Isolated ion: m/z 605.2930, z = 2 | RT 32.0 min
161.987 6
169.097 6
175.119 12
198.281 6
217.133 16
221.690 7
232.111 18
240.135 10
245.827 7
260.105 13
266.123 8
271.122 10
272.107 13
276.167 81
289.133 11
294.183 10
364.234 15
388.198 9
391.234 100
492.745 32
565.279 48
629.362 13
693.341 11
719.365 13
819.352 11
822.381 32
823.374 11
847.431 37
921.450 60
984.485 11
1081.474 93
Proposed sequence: KC(cam)VEQC(pam)PFK (probable, 90%)
Monoisotopic mass: 1208.5682 Da | Mass error: +2.7 ppm | Explained intensity: 60% | Bonds covered: 7 of 8 | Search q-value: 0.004
Fragment matches:
232.111	internal C(cam)V-28
260.105	internal C(cam)V
271.122	b2-18
272.107	b2-17
289.133	b2
294.183	y2
388.198	b3
391.234	y3
565.279	y4
693.341	y5
819.352	b6
822.381	y6
921.450	y7
1081.474	y8

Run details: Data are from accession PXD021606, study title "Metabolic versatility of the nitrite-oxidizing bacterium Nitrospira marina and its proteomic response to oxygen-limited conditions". Sample organism: Nitrospira marina Nb-295. Nitrospira marina Nb-295 genome was analysed and its physiology tested; the proteome was compared between cultures grown at atmospheric O2 (~200 µM) and O2-limiting conditions (~5.6 µM). Cells were harvested in exponential growth from replicate cultures of each treatment and analysed by shotgun proteomics with spectral counting. Experimental condition: strain: Nb-295; material: cells. The peptides come from proteins digested with trypsin. Which instrument? Q Exactive.